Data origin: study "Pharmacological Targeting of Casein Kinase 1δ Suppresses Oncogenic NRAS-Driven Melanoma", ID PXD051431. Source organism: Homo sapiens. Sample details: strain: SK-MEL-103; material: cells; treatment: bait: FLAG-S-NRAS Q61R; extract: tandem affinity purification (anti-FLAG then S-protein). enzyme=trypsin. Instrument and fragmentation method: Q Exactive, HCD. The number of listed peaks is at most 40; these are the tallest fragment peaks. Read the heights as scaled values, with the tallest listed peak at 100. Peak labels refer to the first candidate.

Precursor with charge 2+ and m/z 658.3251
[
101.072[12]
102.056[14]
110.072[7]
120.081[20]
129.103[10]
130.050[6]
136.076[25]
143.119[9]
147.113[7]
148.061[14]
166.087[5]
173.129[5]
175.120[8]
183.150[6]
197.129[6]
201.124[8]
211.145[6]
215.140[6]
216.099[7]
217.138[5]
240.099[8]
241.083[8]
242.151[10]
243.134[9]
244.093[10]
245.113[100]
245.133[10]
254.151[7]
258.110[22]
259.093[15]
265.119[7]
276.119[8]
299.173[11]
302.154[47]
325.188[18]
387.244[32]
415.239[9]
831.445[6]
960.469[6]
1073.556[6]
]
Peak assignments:
mz,ion
148.061,y1+
276.119,y2+
299.173,b3+
130.050,y1-H2O+
258.110,y2-H2O+
259.093,y2-NH3+
143.119,a2+
101.072,immonium Q
102.056,immonium E
Sequences that fit:
1) IGQLEEQLEQE (75%)
Observed mass: 1314.636 Da